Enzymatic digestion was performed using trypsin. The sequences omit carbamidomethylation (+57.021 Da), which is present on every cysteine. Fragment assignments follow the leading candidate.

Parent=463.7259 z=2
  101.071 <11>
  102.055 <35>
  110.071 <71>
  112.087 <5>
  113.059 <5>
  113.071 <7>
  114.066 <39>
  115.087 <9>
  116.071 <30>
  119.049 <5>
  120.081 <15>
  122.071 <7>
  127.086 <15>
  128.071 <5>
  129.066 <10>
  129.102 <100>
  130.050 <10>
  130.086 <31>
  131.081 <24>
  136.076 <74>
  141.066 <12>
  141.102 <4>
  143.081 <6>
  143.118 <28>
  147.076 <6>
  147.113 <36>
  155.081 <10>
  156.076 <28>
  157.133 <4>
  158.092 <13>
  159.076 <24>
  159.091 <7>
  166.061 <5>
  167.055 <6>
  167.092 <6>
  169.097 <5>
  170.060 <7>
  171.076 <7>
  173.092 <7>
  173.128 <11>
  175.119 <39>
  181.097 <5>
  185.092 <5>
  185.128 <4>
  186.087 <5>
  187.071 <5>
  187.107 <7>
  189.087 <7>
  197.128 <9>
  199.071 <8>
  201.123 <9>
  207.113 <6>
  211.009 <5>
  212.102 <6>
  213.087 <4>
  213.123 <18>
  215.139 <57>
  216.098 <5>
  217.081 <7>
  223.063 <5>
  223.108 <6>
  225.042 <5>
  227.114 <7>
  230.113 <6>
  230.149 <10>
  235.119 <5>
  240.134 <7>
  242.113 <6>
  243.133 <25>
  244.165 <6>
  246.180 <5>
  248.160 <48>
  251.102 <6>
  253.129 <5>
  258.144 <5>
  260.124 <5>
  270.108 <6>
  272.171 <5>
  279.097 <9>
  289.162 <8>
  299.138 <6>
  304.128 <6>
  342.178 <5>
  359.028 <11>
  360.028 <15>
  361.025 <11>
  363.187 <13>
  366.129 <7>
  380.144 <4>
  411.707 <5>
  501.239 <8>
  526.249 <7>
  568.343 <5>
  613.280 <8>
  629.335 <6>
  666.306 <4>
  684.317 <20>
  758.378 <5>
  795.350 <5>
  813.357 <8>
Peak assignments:
imm E 102.055
y(1)-H2O 129.102
y(1)-NH3 130.086
imm Y 136.076
y(1) 147.113
a(2) 215.139
y(2)-H2O 230.149
b(2) 243.133
y(2) 248.160
y(3) 363.187
internal SYD 366.129
internal YDT 380.144
y(4) 526.249
y(5) 613.280
y(6)-H2O 666.306
y(6) 684.317
y(7)-H2O 795.350
y(7) 813.357
Matches:
#1 LEASYDTK 99%
Chemical formula: C40H63N9O16 | Theoretical neutral mass: 925.4393 Da | Error: -2.2 ppm | Cleavages seen: 7 of 7 | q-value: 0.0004 | Precursor neutral mass: 925.437 Da | Cleavage: one end was not made by the enzyme